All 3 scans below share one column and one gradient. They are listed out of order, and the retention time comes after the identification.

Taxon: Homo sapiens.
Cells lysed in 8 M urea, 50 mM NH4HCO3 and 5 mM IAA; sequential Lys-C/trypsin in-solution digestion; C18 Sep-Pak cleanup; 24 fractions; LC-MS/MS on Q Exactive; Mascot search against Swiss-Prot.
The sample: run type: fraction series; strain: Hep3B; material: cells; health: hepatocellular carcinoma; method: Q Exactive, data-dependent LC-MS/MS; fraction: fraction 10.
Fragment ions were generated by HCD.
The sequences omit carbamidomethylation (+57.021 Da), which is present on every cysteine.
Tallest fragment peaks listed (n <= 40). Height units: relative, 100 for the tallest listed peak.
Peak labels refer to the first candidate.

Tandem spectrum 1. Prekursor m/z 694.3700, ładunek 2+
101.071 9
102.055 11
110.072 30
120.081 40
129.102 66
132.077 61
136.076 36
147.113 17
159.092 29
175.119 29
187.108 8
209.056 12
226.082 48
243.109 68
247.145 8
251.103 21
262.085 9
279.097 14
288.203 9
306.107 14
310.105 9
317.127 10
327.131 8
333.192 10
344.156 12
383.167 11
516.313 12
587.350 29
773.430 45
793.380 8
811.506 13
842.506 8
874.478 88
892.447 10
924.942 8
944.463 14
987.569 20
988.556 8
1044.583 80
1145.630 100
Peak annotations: 101.071 imm(Q), 102.055 imm(E), 159.092 imm(W), 175.119 y1, 226.082 b2-NH3, 243.109 b2, 288.203 y2, 327.131 b3-NH3, 344.156 b3, 383.167 b4-H2O, 516.313 y4, 587.350 y5, 773.430 y6, 874.478 y7, 987.569 y8, 1044.583 y9, 1145.630 y10
Interpretation: NQTGITWAEVLR
Match probability: 99%
Other possibilities: none in contention
RT (min): 39.2

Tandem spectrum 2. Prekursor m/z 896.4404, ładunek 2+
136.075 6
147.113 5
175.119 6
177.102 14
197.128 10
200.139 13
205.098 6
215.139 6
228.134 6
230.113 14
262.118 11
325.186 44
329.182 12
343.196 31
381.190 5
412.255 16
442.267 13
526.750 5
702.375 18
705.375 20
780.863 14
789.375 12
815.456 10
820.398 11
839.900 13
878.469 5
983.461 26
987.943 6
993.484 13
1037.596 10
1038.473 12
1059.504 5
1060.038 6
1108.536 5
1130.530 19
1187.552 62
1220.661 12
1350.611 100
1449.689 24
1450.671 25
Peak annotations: 136.075 imm(Y), 147.113 y1, 177.102 int GF-CO, 197.128 b2-H2O, 200.139 int QV-CO, 205.098 int GF, 215.139 b2, 228.134 int QV, 230.113 int TQ, 325.186 b3-H2O, 329.182 int TQV, 343.196 b3, 442.267 b4, 705.375 y5, 780.863 y12-NH3++, 789.375 y12++, 820.398 y6, 839.900 y13++, 983.461 y7, 1130.530 y8, 1187.552 y9, 1350.611 y10, 1449.689 y11
Interpretation: ITQVYGFYDECLRK
Match probability: 99%
Other possibilities: none in contention
RT (min): 30.3

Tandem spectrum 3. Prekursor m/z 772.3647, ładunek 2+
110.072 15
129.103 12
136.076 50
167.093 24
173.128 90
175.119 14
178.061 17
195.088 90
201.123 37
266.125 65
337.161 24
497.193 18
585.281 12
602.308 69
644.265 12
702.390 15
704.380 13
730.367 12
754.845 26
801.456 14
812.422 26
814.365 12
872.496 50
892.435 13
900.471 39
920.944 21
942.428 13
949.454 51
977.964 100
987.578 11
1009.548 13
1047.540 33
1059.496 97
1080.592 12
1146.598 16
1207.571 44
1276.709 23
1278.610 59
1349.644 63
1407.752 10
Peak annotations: 110.072 imm(H), 167.093 a2, 175.119 y1, 195.088 b2, 266.125 b3, 337.161 b4, 497.193 b5, 585.281 y5-NH3, 602.308 y5, 644.265 b6, 730.367 y6, 814.365 b8, 900.471 y8, 942.428 b9, 1047.540 y9, 1207.571 y10, 1278.610 y11, 1349.644 y12
Interpretation: GHAACFGLQPGCLR
Match probability: 99%
Other possibilities: none in contention
RT (min): 26.1